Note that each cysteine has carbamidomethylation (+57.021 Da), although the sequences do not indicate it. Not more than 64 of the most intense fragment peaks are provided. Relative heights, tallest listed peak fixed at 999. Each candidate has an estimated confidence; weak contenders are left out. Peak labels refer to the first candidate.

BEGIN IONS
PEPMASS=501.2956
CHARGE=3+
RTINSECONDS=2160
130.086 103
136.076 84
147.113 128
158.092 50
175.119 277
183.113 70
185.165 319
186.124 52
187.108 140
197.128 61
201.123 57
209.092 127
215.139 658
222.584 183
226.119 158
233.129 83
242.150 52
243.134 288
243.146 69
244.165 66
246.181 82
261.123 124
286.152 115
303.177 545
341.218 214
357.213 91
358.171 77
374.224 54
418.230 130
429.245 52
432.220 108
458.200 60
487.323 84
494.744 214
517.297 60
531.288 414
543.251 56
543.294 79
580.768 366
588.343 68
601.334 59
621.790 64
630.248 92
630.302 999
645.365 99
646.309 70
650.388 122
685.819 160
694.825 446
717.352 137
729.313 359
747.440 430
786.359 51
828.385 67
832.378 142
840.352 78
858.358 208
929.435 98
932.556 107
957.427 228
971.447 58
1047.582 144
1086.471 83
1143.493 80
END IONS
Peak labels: y1 +K = 147.113, y2 +V = 246.181, y4 +IQ = 487.323, y4++ = 244.165, y5 +Y = 650.388, y6 +P = 747.440, y6++ = 374.224, y8 +GK = 932.556, y9 +D = 1047.582, y10++ +K = 588.343, y11++ +N = 645.365, y1-NH3 = 130.086, y3-NH3 = 357.213, a2 = 185.165, internal-IQV = 341.218, internal-NKD = 358.171, internal-KDGK = 429.245, internal-PYIQV = 601.334, imm. Y = 136.076
Peptide call: IVNKDGKPYIQVK
Match confidence: 0.99
Next best: nothing close
Modifications: none
Chemical formula: C69H116N18O19
Error: -1.0 ppm
Matched intensity: 23%
Backbone bonds with an ion: 9 of 12
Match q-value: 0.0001
Neutral mass: 1500.865 Da
Order not fixed by the main ion series: I1-V2, G6-K7, I10-Q11
Probably co-isolated: LEVGDRDADVEQR (3+, m/z 501.25): y1 = 175.119, b2 = 243.134, y2 = 303.177, y3 = 432.220, y4 = 531.288, y6 = 717.352, y7 = 832.378, b9 = 971.447

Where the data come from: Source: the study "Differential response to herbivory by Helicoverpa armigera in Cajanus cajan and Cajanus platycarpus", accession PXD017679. The sample material stems from Cajanus cajan. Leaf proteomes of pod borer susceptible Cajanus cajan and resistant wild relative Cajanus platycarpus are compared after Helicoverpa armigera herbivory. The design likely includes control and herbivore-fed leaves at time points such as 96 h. The sample: material: leaf. Digestion protease: trypsin. Data acquired on Q Exactive HF.